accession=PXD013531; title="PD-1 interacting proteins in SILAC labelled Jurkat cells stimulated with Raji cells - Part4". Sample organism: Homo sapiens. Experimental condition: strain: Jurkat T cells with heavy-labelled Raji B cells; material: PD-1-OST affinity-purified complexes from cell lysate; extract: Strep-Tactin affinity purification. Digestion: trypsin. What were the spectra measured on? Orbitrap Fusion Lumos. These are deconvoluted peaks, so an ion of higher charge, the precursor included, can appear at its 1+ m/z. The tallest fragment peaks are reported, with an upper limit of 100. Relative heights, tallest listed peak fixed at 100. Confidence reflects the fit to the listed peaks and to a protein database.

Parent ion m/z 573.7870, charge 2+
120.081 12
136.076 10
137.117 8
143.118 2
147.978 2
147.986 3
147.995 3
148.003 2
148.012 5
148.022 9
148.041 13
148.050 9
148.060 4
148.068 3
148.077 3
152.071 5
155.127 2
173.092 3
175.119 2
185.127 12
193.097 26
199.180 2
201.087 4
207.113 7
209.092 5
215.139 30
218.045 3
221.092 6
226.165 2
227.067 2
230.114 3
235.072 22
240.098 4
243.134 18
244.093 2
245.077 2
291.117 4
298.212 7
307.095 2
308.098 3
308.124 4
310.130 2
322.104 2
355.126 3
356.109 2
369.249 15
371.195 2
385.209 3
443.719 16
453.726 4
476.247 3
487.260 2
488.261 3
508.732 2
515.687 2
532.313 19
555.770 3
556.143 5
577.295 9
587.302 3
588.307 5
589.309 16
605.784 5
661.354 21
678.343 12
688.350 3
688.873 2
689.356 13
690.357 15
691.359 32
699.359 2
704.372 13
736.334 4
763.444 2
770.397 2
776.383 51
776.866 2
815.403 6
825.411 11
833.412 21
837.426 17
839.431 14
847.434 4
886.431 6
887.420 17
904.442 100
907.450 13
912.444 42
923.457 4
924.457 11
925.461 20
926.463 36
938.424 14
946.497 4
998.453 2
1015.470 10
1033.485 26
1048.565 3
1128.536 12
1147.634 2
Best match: LEQDEYALR[Label:13C(6)15N(4)]
Probability correct: 99%
Modifications: a heavy SILAC label on R9
Formula: C43[13C]6H77N9[15N]4O18
Backbone bonds with an ion: 8 of 8
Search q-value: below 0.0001
Taxon: Homo sapiens
Observed mass: 1145.559 Da
Residues the ladder does not order: none
Ions assigned:
904.442 → y(7)
776.383 → y(6)
215.139 → a(2)
1033.485 → y(8)
661.354 → y(5)
532.313 → y(4)
243.134 → b(2)
887.420 → y(7)-17
443.719 → y(7)-18(2+)
369.249 → y(3)
185.127 → y(1)
136.076 → Imm-Y
1015.470 → y(8)-18
298.212 → y(2)
886.431 → y(7)-18
508.732 → y(8)-17(2+)
371.195 → b(3)